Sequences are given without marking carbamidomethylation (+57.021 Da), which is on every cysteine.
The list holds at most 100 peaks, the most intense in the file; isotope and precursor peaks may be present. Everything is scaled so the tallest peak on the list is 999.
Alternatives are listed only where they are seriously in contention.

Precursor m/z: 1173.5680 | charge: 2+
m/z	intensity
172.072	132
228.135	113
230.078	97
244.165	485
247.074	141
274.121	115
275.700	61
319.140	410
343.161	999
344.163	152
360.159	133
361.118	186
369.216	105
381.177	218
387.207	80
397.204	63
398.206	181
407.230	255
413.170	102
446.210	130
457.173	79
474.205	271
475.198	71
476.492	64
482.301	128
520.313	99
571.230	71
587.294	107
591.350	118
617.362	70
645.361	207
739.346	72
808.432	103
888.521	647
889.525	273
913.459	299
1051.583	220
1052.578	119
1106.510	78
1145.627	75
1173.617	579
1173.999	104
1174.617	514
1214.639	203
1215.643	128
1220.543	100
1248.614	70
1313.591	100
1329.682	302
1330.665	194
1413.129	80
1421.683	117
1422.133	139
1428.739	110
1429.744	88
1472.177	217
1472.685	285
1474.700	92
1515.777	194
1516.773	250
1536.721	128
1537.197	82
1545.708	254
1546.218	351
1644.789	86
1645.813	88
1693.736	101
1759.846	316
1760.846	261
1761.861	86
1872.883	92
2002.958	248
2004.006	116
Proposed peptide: LNDMIDESVDYYPSLALYPK
Posterior probability: 99%
Modified residues: none | Elemental formula: C107H160N22O35S | Intensity explained: 53% | Bonds covered: 14 of 19 | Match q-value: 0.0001 | Precursor neutral mass: 2345.121 Da | Residues the ladder does not order: L1-N2, D6-E7, P13-L15, P19-K20
Explained peaks:
228.135  b2+
230.078  internal ND
244.165  y2+
247.074  internal DM
343.161  b3+
344.163  b3+ isotope
360.159  internal DMI
361.118  internal NDM
369.216  internal PSLA
407.230  y3+
446.210  a4+
457.173  b4-NH3+
474.205  b4+
482.301  internal PSLAL
520.313  y4+
587.294  b5+
591.350  y5+
645.361  internal PSLALY
888.521  y8+
889.525  y8+ isotope
1051.583  y9+
1052.578  y9+ isotope
1214.639  y10+
1215.643  y10+ isotope
1329.682  y11+
1428.739  y12+
1429.744  y12+ isotope
1515.777  y13+
1516.773  y13+ isotope
1759.846  y15+
1760.846  y15+ isotope
1761.861  y15+ 2nd isotope
2004.006  y17+

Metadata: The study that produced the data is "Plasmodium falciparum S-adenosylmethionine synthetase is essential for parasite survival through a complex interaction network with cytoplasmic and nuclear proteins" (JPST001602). Conditions of this sample: organism: Plasmodium falciparum; strain: NF54; extract: streptavidin pull-down of biotinylated proteins; method: nanoLC-MS/MS Orbitrap Exploris 480 DDA positive mode. Digestion was done with trypsin. The data were collected using HCD fragmentation.